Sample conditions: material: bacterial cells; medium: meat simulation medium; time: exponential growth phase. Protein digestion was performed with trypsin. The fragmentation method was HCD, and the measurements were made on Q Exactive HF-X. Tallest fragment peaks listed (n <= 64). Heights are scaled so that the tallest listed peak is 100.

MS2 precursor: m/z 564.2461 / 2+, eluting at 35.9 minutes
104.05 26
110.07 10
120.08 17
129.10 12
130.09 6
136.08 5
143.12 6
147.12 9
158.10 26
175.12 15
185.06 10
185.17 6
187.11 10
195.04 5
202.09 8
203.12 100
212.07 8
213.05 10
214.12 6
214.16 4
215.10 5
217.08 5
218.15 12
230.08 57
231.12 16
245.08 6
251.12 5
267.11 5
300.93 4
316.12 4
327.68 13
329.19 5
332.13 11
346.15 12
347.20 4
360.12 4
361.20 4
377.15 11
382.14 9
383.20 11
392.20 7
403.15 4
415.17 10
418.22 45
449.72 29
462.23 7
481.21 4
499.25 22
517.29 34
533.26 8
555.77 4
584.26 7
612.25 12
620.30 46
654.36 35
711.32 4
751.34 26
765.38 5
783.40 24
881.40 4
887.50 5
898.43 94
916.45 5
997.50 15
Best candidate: DNFMSADEAK
Probability correct: 0.99
Other contenders: none close
Mods: none
Molecular formula: C46H70N12O19S
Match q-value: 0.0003
From protein: ATP-dependent Clp protease proteolytic subunit (clpP, A0AAW9JQK9)
Residues: 172-181
What each peak is: 230.08 [b2], 620.30 [y6], 104.05 [M immonium], 751.34 [y7], 120.08 [F immonium], 218.15 [y2], 129.10 [y1-H2O], 377.15 [b3], 213.05 [b2-NH3], 147.12 [y1], 212.07 [b2-H2O], 202.09 [a2], 533.26 [y5], 462.23 [y4], 130.09 [y1-NH3], 329.19 [y3-H2O], 347.20 [y3], 360.12 [b3-NH3], 316.12 [internal-ADE], 403.15 [internal-SADE]
Probable co-eluting peptide: MVDEHVGWR [z=2] - 175.12 [y1], 231.12 [b2], 346.15 [b3], 361.20 [y2], 418.22 [y3], 517.29 [y4], 612.25 [b5], 654.36 [y5], 783.40 [y6], 898.43 [y7], 997.50 [y8]